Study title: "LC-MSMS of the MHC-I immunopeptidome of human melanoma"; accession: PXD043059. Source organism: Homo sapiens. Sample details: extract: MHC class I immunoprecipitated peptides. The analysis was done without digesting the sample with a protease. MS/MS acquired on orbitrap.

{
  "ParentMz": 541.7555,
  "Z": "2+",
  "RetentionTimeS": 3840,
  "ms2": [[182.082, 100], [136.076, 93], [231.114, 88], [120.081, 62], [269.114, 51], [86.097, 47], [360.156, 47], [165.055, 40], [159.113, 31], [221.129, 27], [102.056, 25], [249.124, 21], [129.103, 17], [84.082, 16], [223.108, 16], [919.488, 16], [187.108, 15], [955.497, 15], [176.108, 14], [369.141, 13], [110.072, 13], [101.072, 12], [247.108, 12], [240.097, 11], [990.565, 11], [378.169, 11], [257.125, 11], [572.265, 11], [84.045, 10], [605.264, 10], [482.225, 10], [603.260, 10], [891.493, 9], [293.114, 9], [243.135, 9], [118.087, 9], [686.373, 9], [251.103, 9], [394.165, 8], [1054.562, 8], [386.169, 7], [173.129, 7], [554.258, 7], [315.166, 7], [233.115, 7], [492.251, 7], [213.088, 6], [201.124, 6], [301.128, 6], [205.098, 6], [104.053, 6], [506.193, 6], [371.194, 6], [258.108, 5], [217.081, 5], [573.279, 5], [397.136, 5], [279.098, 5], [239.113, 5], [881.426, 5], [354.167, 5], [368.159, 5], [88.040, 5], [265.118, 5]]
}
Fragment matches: [(182.082, "y1"), (269.114, "y2"), (187.108, "b2"), (315.166, "b3"), (572.265, "b5"), (251.103, "y2-H2O"), (554.258, "b5-H2O"), (159.113, "a2"), (368.159, "internal-QQE-H2O"), (371.194, "internal-QEL"), (386.169, "internal-QQE"), (84.045, "immonium E-H2O"), (86.097, "immonium L/I"), (101.072, "immonium Q"), (102.056, "immonium E"), (136.076, "immonium Y")]
Candidate: SVQQELESY
Assignment confidence: firm
Calculated mass: 1081.4928 Da
Precursor error: +3.4 ppm
Share of listed intensity explained: 40%
Bond coverage: 5 of 8
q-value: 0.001
Protein match: Sec1 family domain-containing protein 1 (SCFD1, Q8WVM8)
Position in protein: 340-348
Measured neutral mass: 1081.496 Da